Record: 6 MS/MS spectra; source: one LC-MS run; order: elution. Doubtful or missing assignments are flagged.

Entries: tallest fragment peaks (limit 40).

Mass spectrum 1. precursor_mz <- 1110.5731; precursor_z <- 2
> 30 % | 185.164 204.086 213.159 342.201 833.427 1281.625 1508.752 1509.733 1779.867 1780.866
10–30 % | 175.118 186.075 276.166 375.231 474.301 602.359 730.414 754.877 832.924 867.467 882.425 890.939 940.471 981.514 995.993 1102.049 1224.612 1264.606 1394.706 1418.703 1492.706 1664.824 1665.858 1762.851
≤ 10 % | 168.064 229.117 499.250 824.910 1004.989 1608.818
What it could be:
#1 IVEVN[Deamidated]GVNIGNENHQQVVTR: 98%
Elemental formula: C93H154N30O33; Error: +1.0 ppm; Cleavages seen: 16 of 19
Marked peaks: {"175.118": "y1", "185.164": "a2", "213.159": "b2", "229.117": "int(VE)", "276.166": "y2", "342.201": "b3", "375.231": "y3", "474.301": "y4", "602.359": "y5", "730.414": "y6", "754.877": "y13^2", "832.924": "y15^2", "833.427": "y15^2 M+1", "867.467": "y7", "981.514": "y8", "1102.049": "precursor-17^2", "1224.612": "y10", "1264.606": "y11-17", "1281.625": "y11", "1394.706": "y12", "1508.752": "y13", "1664.824": "y15", "1762.851": "y16-17", "1779.867": "y16", "1780.866": "y16 M+1"}

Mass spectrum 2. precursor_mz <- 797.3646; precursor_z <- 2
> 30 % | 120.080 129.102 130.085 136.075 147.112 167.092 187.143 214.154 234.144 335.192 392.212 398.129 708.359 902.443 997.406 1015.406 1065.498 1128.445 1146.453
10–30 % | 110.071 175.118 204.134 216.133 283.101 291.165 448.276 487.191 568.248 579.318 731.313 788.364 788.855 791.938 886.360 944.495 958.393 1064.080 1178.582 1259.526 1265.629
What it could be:
#1 EGNDLYH[Carbamidomethyl]EMITSK: 75%
Marked peaks: {"110.071": "imm H", "129.102": "y1-18", "130.085": "y1-17", "136.075": "imm Y", "147.112": "y1", "216.133": "y2-18", "234.144": "y2", "283.101": "b3-18", "335.192": "y3", "398.129": "b4-18", "448.276": "y4", "487.191": "int(YH[Carbamidomethyl]E)", "579.318": "y5", "708.359": "y6", "788.364": "precursor-18^2", "788.855": "precursor-17^2", "886.360": "b7", "902.443": "y7", "997.406": "b8-18", "1015.406": "b8", "1065.498": "y8", "1128.445": "b9-18", "1146.453": "b9", "1178.582": "y9", "1259.526": "b10"}

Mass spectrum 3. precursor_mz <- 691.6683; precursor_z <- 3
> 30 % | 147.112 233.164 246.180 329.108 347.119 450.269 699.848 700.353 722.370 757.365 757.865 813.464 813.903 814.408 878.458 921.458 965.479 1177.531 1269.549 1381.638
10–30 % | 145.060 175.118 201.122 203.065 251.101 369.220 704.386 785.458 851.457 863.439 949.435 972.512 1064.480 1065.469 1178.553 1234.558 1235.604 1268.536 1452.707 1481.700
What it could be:
#1 GSSDVIDYNGERTLDGFVK picked at isotope +1: 90%
Elemental formula: C89H138N24O33; Cleavages seen: 8 of 18; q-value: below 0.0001; Organism: Mytilus edulis
Marked peaks: {"145.060": "b2", "147.112": "y1", "246.180": "y2", "329.108": "b4-18", "347.119": "b4", "450.269": "y4", "699.848": "y12^2", "700.353": "y12^2 M+1", "757.365": "y13^2", "757.865": "y13^2 M+1", "813.903": "y14^2", "814.408": "y14^2 M+1", "863.439": "y15^2"}

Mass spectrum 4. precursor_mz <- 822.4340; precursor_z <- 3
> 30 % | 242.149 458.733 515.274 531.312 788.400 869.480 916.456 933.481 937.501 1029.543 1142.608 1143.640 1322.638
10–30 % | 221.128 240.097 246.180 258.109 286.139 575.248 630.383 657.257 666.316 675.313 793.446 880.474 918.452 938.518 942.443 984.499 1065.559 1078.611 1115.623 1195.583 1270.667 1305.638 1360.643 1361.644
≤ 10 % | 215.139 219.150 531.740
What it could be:
#1 M[Oxidation]LREELQLLQEQGSYVGEVVK picked at isotope +1: 99%
Elemental formula: C107H178N28O36S; Cleavages seen: 11 of 20; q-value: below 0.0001; Organism: Mytilus edulis
Marked peaks: {"240.097": "int(QE-18)", "242.149": "int(LQ)", "246.180": "y2", "258.109": "int(QE)", "286.139": "int(VGE)", "458.733": "b7^2", "515.274": "b8^2", "531.312": "y5", "630.383": "y6", "675.313": "b5", "788.400": "b6", "793.446": "y7", "880.474": "y8", "916.456": "b7", "937.501": "y9", "1029.543": "b8", "1065.559": "y10", "1305.638": "y12-17"}

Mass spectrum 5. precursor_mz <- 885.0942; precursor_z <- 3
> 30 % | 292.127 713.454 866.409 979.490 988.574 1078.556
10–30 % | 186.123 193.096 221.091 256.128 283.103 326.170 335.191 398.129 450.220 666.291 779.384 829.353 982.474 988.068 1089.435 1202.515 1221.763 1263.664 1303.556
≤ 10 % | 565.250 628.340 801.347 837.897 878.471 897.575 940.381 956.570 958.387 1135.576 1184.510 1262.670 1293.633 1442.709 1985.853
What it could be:
#1 EGNDLYHEMITSK[Carbamidomethyl]VISLTDDTSK: 75%
Marked peaks: {"283.103": "b3-18", "335.191": "y3", "398.129": "b4-18", "450.220": "y4", "565.250": "y5", "666.291": "y6", "779.384": "y7", "801.347": "a7", "829.353": "b7", "837.897": "b14^2", "866.409": "y8", "940.381": "b8-18", "958.387": "b8", "979.490": "y9", "1078.556": "y10", "1089.435": "b9", "1184.510": "b10-18", "1202.515": "b10", "1263.664": "y11", "1303.556": "b11"}

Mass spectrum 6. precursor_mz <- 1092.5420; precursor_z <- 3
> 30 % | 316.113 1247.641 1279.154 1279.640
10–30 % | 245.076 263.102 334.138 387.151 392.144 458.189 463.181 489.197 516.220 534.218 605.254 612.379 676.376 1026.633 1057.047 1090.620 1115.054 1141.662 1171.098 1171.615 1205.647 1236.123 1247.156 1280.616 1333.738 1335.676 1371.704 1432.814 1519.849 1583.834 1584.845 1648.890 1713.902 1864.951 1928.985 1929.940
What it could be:
#1 AAFDEAISELDALSEESYKDSTLIM[Oxidation]QLLR picked at isotope +1: 90%
Elemental formula: C142H228N34O52S; Cleavages seen: 11 of 28; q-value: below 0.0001; Organism: Mytilus edulis
Marked peaks: {"316.113": "int(DEA)", "334.138": "int(AFD)", "392.144": "int(FDE)", "463.181": "int(AFDE)", "534.218": "b5", "605.254": "b6", "612.379": "y5-64", "676.376": "y5", "1026.633": "y9-64", "1057.047": "y18^2", "1090.620": "y9", "1171.098": "y20^2", "1205.647": "y10", "1279.154": "y22^2", "1333.738": "y11", "1335.676": "y23^2", "1432.814": "y12-64", "1519.849": "y13-64", "1583.834": "y13", "1584.845": "y13 M+1", "1648.890": "y14-64", "1864.951": "y16-64", "1928.985": "y16"}

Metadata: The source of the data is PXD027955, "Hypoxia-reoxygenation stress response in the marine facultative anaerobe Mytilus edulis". This one is from Mytilus edulis. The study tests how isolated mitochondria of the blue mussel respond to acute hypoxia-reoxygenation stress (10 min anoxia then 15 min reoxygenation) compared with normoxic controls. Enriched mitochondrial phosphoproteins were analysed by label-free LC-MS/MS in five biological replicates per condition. The proteins underwent trypsin digestion. The measurements were made on Q Exactive.